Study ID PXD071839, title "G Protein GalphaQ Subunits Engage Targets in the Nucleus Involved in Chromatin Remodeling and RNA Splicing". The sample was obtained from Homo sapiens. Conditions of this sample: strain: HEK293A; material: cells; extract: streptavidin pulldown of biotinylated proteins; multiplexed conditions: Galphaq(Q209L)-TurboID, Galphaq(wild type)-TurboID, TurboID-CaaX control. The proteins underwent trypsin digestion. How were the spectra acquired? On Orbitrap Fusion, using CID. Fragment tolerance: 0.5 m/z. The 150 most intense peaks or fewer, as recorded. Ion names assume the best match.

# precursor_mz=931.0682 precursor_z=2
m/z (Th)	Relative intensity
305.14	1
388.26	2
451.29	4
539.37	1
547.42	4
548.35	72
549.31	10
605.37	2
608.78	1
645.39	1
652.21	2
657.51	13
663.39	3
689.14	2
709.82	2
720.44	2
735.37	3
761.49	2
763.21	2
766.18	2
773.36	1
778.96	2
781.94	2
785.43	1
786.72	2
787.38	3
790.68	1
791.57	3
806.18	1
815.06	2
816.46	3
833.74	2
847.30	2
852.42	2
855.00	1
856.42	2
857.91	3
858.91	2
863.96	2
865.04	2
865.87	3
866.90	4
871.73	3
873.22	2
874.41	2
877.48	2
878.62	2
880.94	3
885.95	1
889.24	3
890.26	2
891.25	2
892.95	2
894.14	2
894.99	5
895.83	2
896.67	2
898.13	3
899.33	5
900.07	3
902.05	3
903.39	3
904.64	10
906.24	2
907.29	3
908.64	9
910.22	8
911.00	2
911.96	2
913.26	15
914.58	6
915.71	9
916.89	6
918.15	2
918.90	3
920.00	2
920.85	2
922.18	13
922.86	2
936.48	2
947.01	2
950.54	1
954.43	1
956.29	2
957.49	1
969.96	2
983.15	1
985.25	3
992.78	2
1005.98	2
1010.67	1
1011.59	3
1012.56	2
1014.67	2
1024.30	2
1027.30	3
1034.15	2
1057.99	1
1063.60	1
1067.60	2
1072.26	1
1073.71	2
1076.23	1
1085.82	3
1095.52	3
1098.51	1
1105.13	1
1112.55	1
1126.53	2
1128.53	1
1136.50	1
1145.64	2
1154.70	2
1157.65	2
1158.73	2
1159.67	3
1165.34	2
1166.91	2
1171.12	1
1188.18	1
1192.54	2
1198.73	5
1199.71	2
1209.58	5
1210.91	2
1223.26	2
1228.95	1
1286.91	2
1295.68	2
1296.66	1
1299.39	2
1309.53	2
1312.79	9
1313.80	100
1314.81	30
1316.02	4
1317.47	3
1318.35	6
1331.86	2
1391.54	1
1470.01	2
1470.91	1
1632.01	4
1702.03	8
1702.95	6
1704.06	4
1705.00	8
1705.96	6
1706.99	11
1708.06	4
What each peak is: 451.29 = y1; 548.35 = y2; 663.39 = y3; 1209.58 = y5; 1198.73 = b5; 1313.80 = b6; 657.51 = b6^2+; 922.18 = parent-18^2+; 549.31 = y2 isotope; 1199.71 = b5 isotope; 1314.81 = b6 isotope
Peptide candidates: {"[TMTpro]-SFLNK[TMTpro]DPK[TMTpro]": "99%"}
PTMs: a TMTpro tag on the N-terminus, a TMTpro tag on K5 and a TMTpro tag on K8; Error: -3.9 ppm; Bond coverage: 4 of 7; Source protein: Protein kinase C iota type (PRKCI, P41743); Residues: 495-502; Organism: Homo sapiens